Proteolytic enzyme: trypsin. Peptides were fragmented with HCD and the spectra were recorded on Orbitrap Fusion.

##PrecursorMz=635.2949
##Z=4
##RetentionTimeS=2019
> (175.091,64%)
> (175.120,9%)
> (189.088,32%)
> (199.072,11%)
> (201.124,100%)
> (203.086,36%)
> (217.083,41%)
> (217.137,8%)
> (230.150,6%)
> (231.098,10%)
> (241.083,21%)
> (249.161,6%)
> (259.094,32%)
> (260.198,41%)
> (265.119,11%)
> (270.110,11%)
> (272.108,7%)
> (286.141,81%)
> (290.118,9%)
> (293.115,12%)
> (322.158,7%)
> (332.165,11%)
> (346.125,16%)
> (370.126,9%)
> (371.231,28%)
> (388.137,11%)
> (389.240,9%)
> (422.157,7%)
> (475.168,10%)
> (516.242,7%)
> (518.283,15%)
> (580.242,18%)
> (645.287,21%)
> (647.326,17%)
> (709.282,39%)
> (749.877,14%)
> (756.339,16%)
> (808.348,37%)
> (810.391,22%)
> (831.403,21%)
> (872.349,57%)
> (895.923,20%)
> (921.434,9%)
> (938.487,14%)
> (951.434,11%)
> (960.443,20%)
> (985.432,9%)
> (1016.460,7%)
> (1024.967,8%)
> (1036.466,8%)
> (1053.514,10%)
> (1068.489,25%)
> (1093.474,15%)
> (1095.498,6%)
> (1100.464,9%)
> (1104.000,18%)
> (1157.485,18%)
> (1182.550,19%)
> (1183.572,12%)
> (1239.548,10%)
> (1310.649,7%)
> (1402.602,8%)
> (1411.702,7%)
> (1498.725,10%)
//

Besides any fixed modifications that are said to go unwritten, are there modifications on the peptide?
No modifications to list.

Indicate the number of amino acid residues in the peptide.
The peptide has 21 residues.

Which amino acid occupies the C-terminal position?
Lysine, i.e. K.

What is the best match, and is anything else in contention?
- SLMASEEEYSTKEDKYEEEIK, confident

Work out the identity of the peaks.
* 201.12 = b2
* 260.20 = y2
* 371.23 = y3-H2O
* 1068.49 = y17^2+
* 810.39 = y6
* 831.40 = y13^2+
* 960.44 = y15^2+
* 895.92 = y14^2+
* 1182.55 = y9
* 1104.00 = y18^2+
* 647.33 = y5
* 346.13 = int SEE
* 518.28 = y4
* 749.88 = y12^2+
* 938.49 = y7
* 951.43 = y15-H2O^2+
* 388.14 = int EEE
* 332.17 = b3
* 1498.73 = y12
* 475.17 = int SEEE
* 1053.51 = y8
* 290.12 = int MAS
* 370.13 = int EEE-H2O
* 389.24 = y3
* 1024.97 = y16^2+
* 422.16 = int EEY
* 1016.46 = y16-NH3^2+
* 272.11 = int MAS-H2O
* 1411.70 = y11
* 1310.65 = y10
* 1095.50 = y18-NH3^2+

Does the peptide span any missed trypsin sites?
2 missed: after K12 and K15.

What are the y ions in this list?
y2, y3, y4, y5, y6, y7, y8, y9, y10, y11, y12, y13, y14, y15, y16, y17 and y18.

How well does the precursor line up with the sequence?
Calculated m/z: 635.2915; error: +5.4 ppm.